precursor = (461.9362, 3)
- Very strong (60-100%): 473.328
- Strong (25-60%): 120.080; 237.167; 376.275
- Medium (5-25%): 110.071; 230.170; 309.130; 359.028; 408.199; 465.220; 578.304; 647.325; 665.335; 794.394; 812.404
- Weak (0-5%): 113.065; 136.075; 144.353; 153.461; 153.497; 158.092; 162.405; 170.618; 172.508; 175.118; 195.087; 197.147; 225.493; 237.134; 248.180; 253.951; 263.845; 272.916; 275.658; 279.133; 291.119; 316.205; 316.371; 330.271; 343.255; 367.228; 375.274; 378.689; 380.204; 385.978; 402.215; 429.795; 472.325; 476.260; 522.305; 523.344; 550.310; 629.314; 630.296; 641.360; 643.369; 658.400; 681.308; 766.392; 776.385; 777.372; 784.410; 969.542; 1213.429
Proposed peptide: NGHVGISFVPK(tmt) [0.99]
Chemical formula: C61[13C]4H103N16[15N]O16
Monoisotopic mass: 1382.7873 Da
Mass error: -0.4 ppm
Cleavages seen: 8 of 10
Observed mass: 1382.787 Da
Order not shown by the fragments: N1-H3
Fragment annotation: 473.33 y2, 376.28 y1, 237.17 y2++, 120.08 F immonium, 647.33 b7-H2O, 230.17 tag ion, 309.13 b3, 665.34 b7, 408.20 b4, 794.39 b8-H2O, 465.22 b5, 578.30 b6, 110.07 H immonium, 812.40 b8, 784.41 a8, 291.12 b3-H2O, 380.20 a4, 550.31 a6, 237.13 internal HV, 195.09 internal GH

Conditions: Sample origin: Felis catus. The digest was prepared with trypsin. Measured on Orbitrap Fusion Lumos.